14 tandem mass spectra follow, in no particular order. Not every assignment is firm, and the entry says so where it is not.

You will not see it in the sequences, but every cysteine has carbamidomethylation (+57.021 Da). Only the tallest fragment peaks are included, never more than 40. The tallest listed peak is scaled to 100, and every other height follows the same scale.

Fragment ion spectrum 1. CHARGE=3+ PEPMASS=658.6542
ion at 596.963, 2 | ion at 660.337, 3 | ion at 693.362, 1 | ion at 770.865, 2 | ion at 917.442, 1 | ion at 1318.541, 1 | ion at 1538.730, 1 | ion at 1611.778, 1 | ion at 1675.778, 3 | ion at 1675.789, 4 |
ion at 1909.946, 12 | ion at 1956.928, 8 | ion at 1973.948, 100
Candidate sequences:
  NAIHTYTQAGSHM[+15.9949]AAK[+72.0211]GK	35%
  none of these	65%
Measured neutral mass: 1972.941 Da
Annotated peaks:
  693.36 y6
  917.44 y8 +SH
  1538.73 y14
  1675.79 y15 +H
  596.96 y16^3+ +I
  1611.78 y15-CH4SO
  1973.95 precursor

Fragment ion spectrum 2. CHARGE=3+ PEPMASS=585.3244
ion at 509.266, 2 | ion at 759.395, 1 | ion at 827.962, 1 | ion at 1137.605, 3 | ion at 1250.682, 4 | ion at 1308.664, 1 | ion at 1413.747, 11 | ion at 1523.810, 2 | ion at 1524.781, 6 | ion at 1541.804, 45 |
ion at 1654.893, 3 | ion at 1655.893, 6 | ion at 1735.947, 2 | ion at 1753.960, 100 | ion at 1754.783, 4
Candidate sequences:
  VIQYLAHVASSHK[+86.0368]SK	35%
  none of these	65%
Measured neutral mass: 1752.951 Da
Annotated peaks:
  759.40 y6
  1137.61 y10
  1250.68 y11 +L
  1413.75 y12 +Y
  1541.80 y13 +Q
  1654.89 y14 +I
  1523.81 y13-H2O
  1524.78 y13-NH3
  1753.96 precursor
  1655.89 y14 13C

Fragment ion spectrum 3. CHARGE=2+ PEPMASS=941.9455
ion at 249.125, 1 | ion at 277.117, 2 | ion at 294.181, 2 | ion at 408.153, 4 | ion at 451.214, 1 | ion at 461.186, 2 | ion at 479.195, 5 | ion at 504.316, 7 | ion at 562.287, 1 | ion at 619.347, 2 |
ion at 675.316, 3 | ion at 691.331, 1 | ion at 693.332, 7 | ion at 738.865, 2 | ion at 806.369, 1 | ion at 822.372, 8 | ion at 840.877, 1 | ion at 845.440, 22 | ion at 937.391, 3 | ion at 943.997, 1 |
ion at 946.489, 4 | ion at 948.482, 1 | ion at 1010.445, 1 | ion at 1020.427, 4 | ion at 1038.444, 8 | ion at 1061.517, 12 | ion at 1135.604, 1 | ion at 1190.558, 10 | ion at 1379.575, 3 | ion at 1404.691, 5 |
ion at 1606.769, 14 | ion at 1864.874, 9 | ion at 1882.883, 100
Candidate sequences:
  EFMAK[+86.0368]EDTPEDPLFK	90%
Elemental formula: C85H127N17O29S
Error: +3.1 ppm
Matched intensity: 92%
Bonds covered: 10 of 14
Measured neutral mass: 1881.876 Da
Annotated peaks:
  294.18 y2 +FK
  504.32 y4 +PL
  619.35 y5 +D
  845.44 y7 +PE
  946.49 y8 +T
  1061.52 y9 +D
  1190.56 y10 +E
  1404.69 y11 +K[+86.0368]
  1606.77 y13 +MA
  277.12 b2 +EF
  408.15 b3 +M
  479.20 b4 +A
  693.33 b5 +K[+86.0368]
  822.37 b6 +E
  937.39 b7 +D
  1038.44 b8 +T
  1379.58 b11 +PED
  461.19 b4-H2O
  675.32 b5-H2O
  1020.43 b8-H2O
  249.13 a2
  1010.45 a8
  1882.88 precursor

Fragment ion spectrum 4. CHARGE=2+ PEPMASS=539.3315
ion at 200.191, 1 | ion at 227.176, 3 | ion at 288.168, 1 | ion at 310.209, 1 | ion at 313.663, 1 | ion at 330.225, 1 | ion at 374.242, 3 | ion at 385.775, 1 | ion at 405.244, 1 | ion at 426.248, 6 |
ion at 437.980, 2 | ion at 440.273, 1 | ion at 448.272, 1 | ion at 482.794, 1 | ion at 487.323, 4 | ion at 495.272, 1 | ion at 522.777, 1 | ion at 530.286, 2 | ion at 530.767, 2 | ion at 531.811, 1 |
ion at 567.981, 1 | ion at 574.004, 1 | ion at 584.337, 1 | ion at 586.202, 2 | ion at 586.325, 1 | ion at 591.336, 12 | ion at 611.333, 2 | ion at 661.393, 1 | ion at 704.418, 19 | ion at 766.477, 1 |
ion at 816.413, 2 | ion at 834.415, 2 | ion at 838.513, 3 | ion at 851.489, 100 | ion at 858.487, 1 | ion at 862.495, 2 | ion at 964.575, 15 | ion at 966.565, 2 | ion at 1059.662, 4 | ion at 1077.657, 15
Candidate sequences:
  LLFLK[+86.0368]TEK	65%
  LLFLKTEK[+86.0368]	25%
Measured neutral mass: 1076.648 Da
Annotated peaks (first sequence):
  591.34 y4
  704.42 y5 +L
  851.49 y6 +F
  426.25 y6^2+
  964.58 y7 +L
  482.79 y7^2+
  227.18 b2 +LL
  374.24 b3 +F
  487.32 b4 +L
  1077.66 precursor

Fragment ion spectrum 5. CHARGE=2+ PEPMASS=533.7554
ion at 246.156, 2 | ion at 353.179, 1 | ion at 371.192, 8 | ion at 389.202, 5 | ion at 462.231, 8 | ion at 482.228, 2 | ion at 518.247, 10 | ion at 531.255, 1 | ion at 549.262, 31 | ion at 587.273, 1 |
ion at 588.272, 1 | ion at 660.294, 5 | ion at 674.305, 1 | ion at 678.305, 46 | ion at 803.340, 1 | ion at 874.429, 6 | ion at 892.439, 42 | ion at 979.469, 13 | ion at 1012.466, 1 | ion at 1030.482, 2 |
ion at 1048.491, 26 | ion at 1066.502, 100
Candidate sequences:
  SSK[+86.0368]ESSEAR	90%
Elemental formula: C41H71N13O20
Error: +2.3 ppm
Matched intensity: 89%
Bonds covered: 6 of 8
Measured neutral mass: 1065.496 Da
Annotated peaks:
  246.16 y2 +AR
  462.23 y4 +SE
  549.26 y5 +S
  678.31 y6 +E
  892.44 y7 +K[+86.0368]
  979.47 y8 +S
  389.20 b3 +SSK[+86.0368]
  518.25 b4 +E
  531.26 y5-H2O
  660.29 y6-H2O
  874.43 y7-H2O
  371.19 b3-H2O
  587.27 b5-H2O
  674.31 b6-H2O
  803.34 b7-H2O
  1066.50 precursor

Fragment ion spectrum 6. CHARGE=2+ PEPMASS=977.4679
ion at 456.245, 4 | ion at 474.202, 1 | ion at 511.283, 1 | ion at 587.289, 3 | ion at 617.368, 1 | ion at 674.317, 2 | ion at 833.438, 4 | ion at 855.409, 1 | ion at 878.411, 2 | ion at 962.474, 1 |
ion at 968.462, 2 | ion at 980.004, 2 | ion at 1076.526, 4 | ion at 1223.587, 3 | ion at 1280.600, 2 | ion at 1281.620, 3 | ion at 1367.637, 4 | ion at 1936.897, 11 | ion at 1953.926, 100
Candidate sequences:
  IDINMSGFNETDDLK[+86.0368]R	90%
Elemental formula: C82H132N22O31S
Error: +3.2 ppm
Matched intensity: 88%
Bonds covered: 8 of 15
Measured neutral mass: 1952.921 Da
Annotated peaks:
  617.37 y4
  833.44 y6 +TD
  962.47 y7 +E
  1076.53 y8 +N
  1223.59 y9 +F
  1280.60 y10 +G
  1367.64 y11 +S
  456.25 b4
  587.29 b5 +M
  674.32 b6 +S
  878.41 b8 +GF
  968.46 precursor-H2O^2+
  1953.93 precursor
  474.20 DINM internal

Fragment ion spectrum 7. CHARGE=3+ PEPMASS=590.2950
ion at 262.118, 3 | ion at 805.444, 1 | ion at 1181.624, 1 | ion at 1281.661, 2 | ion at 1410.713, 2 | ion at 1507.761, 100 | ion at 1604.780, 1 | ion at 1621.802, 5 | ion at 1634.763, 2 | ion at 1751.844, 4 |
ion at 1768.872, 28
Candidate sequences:
  FNPETDFLTGKDGK[+72.0211]K	20%
  FNPETDFLTGK[+72.0211]DGKK	15%
  none of these	65%
Measured neutral mass: 1767.863 Da
Annotated peaks (first sequence):
  805.44 y7
  1281.66 y11
  1410.71 y12 +E
  1507.76 y13 +P
  1621.80 y14 +N
  262.12 b2 +FN
  1604.78 b14-H2O
  1768.87 precursor

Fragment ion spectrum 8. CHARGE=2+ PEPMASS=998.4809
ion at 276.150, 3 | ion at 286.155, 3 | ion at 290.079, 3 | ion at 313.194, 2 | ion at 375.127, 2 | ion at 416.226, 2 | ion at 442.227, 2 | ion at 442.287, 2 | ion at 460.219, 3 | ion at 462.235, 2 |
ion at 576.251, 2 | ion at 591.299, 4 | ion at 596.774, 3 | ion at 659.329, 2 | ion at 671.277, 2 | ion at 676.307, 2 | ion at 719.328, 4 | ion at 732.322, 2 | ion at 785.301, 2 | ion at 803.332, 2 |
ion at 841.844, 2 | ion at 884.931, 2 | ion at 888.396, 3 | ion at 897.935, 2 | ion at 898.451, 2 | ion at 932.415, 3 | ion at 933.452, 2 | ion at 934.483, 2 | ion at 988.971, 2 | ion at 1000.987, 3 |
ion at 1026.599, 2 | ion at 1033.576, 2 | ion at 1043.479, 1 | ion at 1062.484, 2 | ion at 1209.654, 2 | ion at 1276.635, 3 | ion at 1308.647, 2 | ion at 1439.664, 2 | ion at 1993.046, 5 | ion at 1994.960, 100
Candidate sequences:
  LAQENMDLFK[+86.0368]EQWEK as its M+1 isotope	90%
Elemental formula: C89H135N21O29S
Matched intensity: 15%
Bonds covered: 7 of 14
Measured neutral mass: 1994.947 Da (M+1 peak)
Annotated peaks:
  276.15 y2 +EK
  462.24 y3 +W
  719.33 y5 +EQ
  933.45 y6 +K[+86.0368]
  1308.65 y9 +DLF
  1439.66 y10 +M
  442.23 b4
  1062.48 b9
  1276.64 b10 +K[+86.0368]
  932.42 y14-H2O^2+
  785.30 b7-NH3
  988.97 precursor-H2O^2+

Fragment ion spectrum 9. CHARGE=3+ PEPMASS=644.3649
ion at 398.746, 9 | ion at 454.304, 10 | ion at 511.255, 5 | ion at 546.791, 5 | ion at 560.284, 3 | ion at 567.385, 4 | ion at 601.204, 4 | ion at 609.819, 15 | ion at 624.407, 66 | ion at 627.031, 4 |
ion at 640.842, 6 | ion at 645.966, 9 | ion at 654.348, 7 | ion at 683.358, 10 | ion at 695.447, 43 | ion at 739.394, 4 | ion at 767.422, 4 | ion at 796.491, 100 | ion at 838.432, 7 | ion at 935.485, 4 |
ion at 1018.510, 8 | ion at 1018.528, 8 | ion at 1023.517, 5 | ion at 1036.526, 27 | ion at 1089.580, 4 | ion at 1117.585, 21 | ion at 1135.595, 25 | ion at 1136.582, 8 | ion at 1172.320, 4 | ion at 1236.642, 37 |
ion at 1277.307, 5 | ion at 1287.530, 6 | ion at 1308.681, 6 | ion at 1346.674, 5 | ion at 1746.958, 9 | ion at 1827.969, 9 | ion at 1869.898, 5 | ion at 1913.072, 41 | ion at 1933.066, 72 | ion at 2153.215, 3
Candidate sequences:
  ALK[+86.0368]MHGGGPTVTAGLPLPK	85%
  none of these	15%
Elemental formula: C87H147N23O24S
Error: +1.0 ppm
Matched intensity: 64%
Bonds covered: 9 of 18
Measured neutral mass: 1930.073 Da
Annotated peaks:
  454.30 y4
  567.39 y5 +L
  624.41 y6 +G
  695.45 y7 +A
  796.49 y8 +T
  398.75 y8^2+
  1746.96 y17
  838.43 b8
  935.49 b9 +P
  1036.53 b10 +T
  1135.60 b11 +V
  1236.64 b12 +T
  654.35 b13^2+ +A
  739.39 b15^2+ +GL
  1018.51 b10-H2O
  1117.59 b11-H2O
  609.82 b12-H2O^2+
  1346.67 b14-H2O

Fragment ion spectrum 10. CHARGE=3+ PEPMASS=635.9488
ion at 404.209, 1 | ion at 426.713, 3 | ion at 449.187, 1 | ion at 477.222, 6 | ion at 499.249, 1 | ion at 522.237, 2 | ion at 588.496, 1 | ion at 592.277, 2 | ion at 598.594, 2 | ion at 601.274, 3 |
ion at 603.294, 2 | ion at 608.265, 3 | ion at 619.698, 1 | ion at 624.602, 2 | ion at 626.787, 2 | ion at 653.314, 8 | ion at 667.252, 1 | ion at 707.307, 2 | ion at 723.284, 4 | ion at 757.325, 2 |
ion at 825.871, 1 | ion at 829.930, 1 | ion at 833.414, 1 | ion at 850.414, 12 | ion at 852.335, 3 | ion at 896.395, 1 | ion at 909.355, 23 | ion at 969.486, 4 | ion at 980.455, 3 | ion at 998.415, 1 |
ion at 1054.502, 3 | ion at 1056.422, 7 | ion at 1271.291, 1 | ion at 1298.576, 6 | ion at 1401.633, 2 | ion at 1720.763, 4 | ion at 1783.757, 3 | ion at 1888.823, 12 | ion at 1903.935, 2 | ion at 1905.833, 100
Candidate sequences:
  NAAHQNK[+86.0368]FGEDMPHSH	90%
Elemental formula: C80H116N26O27S
Error: +1.1 ppm
Matched intensity: 75%
Bonds covered: 9 of 15
Measured neutral mass: 1904.825 Da
Annotated peaks:
  477.22 y4
  608.27 y5 +M
  723.28 y6 +D
  852.34 y7 +E
  909.36 y8 +G
  1056.42 y9 +F
  1720.76 y14
  896.40 y15^2+ +A
  522.24 b5
  850.41 b7 +NK[+86.0368]
  499.25 b8^2+ +F
  1054.50 b9 +G
  592.28 b10^2+ +E
  1298.58 b11 +D
  980.46 b8-NH3
  1905.83 precursor

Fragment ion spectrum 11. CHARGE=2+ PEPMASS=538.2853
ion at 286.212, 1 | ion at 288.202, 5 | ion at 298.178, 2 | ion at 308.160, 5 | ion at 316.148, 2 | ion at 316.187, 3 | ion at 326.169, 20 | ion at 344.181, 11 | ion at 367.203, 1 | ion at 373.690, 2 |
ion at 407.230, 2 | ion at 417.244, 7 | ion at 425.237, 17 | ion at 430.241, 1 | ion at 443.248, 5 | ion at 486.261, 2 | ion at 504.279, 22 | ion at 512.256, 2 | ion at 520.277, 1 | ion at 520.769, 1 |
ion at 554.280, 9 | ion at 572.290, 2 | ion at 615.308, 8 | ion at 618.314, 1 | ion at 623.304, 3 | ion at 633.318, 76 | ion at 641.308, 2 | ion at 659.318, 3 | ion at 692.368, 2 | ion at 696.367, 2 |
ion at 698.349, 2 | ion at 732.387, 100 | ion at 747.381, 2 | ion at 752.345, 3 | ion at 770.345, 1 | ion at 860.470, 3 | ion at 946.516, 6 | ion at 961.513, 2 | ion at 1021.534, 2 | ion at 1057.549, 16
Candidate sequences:
  EK[+86.0368]VESELR	90%
Elemental formula: C45H78N12O18
Error: +0.3 ppm
Matched intensity: 85%
Bonds covered: 6 of 7
Measured neutral mass: 1074.556 Da
Annotated peaks:
  288.20 y2 +LR
  417.24 y3 +E
  504.28 y4 +S
  633.32 y5 +E
  732.39 y6 +V
  946.52 y7 +K[+86.0368]
  344.18 b2 +EK[+86.0368]
  443.25 b3 +V
  572.29 b4 +E
  659.32 b5 +S
  486.26 y4-H2O
  615.31 y5-H2O
  308.16 y5-H2O^2+
  326.17 b2-H2O
  425.24 b3-H2O
  554.28 b4-H2O
  641.31 b5-H2O
  770.35 b6-H2O
  316.19 a2
  316.15 VES internal

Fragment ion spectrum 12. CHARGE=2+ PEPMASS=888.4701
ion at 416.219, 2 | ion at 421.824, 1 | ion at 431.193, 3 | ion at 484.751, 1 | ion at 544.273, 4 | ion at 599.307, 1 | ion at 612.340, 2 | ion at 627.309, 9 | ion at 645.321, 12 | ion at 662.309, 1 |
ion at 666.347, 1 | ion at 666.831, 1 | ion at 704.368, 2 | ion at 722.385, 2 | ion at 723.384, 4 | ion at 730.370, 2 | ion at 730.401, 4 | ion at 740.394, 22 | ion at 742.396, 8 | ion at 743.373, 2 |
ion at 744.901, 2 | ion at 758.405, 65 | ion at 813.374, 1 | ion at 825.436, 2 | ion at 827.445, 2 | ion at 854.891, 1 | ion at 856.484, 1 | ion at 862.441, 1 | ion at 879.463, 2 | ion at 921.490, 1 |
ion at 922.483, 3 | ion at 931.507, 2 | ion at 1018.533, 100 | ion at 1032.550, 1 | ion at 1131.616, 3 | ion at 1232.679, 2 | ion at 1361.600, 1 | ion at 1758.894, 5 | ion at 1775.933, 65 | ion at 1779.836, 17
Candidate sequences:
  ISSQQTIPPSAK[+86.0368]YGGR	40%
  none of these	60%
Measured neutral mass: 1774.926 Da
Annotated peaks:
  666.35 y5
  921.49 y8 +PSA
  1018.53 y9 +P
  1131.62 y10 +I
  1232.68 y11 +T
  744.90 y13^2+ +QQ
  416.22 b4
  544.27 b5 +Q
  645.32 b6 +T
  758.41 b7 +I
  627.31 b6-H2O
  740.39 b7-H2O
  879.46 precursor-H2O^2+
  1775.93 precursor

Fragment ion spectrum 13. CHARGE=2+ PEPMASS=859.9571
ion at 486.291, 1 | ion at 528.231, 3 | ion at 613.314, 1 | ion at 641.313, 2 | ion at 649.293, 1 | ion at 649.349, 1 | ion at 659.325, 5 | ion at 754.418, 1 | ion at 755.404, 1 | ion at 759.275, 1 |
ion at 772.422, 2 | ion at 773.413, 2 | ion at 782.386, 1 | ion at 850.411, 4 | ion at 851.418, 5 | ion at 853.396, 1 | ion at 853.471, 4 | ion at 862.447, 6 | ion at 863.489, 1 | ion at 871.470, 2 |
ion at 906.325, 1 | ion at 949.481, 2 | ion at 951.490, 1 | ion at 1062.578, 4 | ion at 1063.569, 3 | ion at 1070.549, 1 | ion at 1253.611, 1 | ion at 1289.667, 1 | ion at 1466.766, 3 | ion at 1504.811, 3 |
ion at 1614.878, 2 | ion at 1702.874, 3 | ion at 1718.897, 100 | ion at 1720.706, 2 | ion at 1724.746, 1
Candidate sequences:
  GPVLVNM[+15.9949]EK[+86.0368]YPIEK	40%
  none of these	60%
Measured neutral mass: 1717.900 Da
Annotated peaks:
  486.29 y4
  649.35 y5 +Y
  863.49 y6 +K[+86.0368]
  1253.61 y9 +NM[+15.9949]E
  1070.55 b9
  1718.90 precursor

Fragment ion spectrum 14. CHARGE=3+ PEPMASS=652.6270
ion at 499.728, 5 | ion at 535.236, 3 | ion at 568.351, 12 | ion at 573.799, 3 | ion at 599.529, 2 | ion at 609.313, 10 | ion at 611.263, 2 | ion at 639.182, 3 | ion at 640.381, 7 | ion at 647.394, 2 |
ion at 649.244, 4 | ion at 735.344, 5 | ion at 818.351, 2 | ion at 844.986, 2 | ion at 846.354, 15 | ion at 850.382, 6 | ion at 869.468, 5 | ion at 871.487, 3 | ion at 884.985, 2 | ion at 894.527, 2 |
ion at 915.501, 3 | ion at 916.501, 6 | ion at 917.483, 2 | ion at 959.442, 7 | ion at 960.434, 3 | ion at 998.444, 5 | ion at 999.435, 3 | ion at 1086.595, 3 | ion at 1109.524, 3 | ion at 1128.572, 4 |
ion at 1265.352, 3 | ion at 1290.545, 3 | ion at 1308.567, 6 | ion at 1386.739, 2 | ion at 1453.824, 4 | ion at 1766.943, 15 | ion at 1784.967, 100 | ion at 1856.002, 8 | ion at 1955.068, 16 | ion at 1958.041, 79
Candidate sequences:
  M[+15.9949]HESMK[+86.0368]LFDSICNNK	25%
  MHESM[+15.9949]K[+86.0368]LFDSICNNK	15%
  none of these	60%
Measured neutral mass: 1954.859 Da
Annotated peaks (first sequence):
  535.24 y4
  735.34 y6 +SI
  850.38 y7 +D
  846.35 b6
  959.44 b7 +L
  611.26 b9^2+ +FD
  1308.57 b10 +S
  1290.55 b10-H2O

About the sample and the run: Species of origin: Mus musculus. The digesting enzyme was trypsin. Acquired on timsTOF Pro. Fragments with a clear isotope pattern were recalculated as singly charged ions.